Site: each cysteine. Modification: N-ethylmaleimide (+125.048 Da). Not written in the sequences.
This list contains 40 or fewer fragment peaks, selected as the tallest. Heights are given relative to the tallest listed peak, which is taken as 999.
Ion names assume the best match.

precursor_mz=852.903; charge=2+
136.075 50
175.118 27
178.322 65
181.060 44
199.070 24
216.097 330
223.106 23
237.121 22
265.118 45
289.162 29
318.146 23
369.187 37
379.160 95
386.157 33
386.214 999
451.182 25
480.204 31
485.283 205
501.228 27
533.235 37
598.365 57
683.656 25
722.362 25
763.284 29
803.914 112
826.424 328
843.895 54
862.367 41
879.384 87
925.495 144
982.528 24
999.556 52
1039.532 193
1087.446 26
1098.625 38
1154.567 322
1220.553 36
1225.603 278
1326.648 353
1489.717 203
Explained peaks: y(1) +R = 175.118, y(3) +GG = 289.162, y(4) +P = 386.214, y(5) +V = 485.283, y(6) +I = 598.365, y(7) +C = 826.424, y(8) +V = 925.495, y(9) +N = 1039.532, y(10) +D = 1154.567, y(11) +A = 1225.603, y(12) +T = 1326.648, y(13) +Y = 1489.717, b(2) +SQ = 216.097, b(3) +Y = 379.160, b(4) +T = 480.204, b(8) = 879.384, y(4)-NH3 = 369.187, b(2)-NH3 = 199.070, b(5)-H2O = 533.235, b(7)-NH3 = 763.284, b(8)-NH3 = 862.367, p-H2O(2+) = 843.895, int YT-CO = 237.121, int YT = 265.118, int YTAD = 451.182, imm Y = 136.075
Top hit: SQYTADNVCIVPGGR - high
Modified residues: only the fixed ones | Molecular formula: C72H113N21O25S | Theoretical neutral mass: 1703.7937 Da | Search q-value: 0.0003 | Precursor neutral mass: 1703.791 Da | Residues the ladder does not order: S1-Q2

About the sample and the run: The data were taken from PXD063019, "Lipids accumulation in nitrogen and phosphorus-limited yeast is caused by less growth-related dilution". The study covers Yarrowia lipolytica and Rhodotorula toruloides. Experimental condition: strain: IFO0880; material: cells; method: label-free data-dependent acquisition, Orbitrap Fusion Lumos. The sample was digested using trypsin. Fragmentation used: HCD.